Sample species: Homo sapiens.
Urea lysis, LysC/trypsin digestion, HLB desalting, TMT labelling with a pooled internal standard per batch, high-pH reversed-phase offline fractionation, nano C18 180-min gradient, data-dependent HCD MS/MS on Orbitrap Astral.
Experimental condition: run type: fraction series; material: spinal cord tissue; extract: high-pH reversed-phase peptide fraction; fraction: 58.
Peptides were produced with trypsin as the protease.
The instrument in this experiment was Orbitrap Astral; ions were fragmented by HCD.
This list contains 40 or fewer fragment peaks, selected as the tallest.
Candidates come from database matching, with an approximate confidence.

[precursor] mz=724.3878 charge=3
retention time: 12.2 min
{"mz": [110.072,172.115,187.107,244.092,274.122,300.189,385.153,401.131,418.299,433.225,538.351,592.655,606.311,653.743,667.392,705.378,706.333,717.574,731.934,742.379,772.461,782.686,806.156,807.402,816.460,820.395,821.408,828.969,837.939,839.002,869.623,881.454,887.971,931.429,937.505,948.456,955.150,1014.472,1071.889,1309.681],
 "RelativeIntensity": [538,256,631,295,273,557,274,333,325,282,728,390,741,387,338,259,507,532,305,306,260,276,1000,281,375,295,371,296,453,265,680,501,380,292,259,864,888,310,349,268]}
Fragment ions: 538.351 y2 +SK[TMTpro], 667.392 y3 +E, 606.311 b3 +[TMTpro]-GED, 705.378 b4 +V, 820.395 b5 +D, 948.456 b6 +Q, 931.429 b6-NH3
Top candidate: [TMTpro]-GEDVDQLVAC[Carbamidomethyl]IESK[TMTpro] [90%]
PTMs: a TMTpro tag on the N-terminus, carbamidomethylation on C10 and a TMTpro tag on K14; Molecular formula: C80[13C]14H157N19[15N]4O32S; Precursor mass error: -1.0 ppm; Explained intensity: 21%; From protein: Pyridoxal-dependent decarboxylase domain-containing protein 1 (PDXDC1, Q6P996); Species: Homo sapiens; Order not shown by the fragments: G1-D3, L7-I11, S13-K14